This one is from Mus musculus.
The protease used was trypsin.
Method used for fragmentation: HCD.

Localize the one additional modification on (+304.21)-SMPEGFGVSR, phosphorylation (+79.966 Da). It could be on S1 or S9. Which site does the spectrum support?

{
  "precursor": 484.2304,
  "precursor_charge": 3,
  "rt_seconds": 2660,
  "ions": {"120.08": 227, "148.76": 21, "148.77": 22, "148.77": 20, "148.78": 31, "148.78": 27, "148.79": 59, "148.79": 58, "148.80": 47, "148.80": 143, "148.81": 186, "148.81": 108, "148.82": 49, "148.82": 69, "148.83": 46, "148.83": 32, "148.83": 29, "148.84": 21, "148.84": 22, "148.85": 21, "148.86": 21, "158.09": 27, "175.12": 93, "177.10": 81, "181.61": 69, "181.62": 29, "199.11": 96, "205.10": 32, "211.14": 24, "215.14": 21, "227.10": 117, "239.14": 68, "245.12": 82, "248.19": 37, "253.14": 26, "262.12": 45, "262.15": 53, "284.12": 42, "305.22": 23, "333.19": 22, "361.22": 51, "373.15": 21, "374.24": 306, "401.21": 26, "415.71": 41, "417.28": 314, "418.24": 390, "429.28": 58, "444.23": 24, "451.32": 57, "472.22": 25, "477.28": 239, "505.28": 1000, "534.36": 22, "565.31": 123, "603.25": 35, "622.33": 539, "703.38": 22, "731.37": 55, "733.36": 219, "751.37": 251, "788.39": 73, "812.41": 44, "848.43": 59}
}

Site = S1; peptide = (+304.21)-S(+79.97)MPEGFGVSR. The modification must be on S1, not on S9, to fit y4 at 418.24, y6 at 622.33 and y7 at 751.37.

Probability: 0.99
Fragment matches: 505.28 b2-H3PO4, 622.33 y6, 418.24 y4, 751.37 y7, 120.08 imm F, 733.36 y7-H2O, 565.31 y5, 227.10 PE internal, 199.11 PE-CO internal, 175.12 y1, 245.12 y2-NH3, 177.10 GF-CO internal, 788.39 b5-H3PO4, 848.43 y8, 731.37 b4-H3PO4, 262.15 y2, 361.22 y3, 262.12 GFG internal, 284.12 PEG internal, 415.71 y8-H2O^2, 603.25 b2, 205.10 GF internal, 158.09 y1-NH3, 401.21 y4-NH3, 472.22 b1, 305.22 intact tag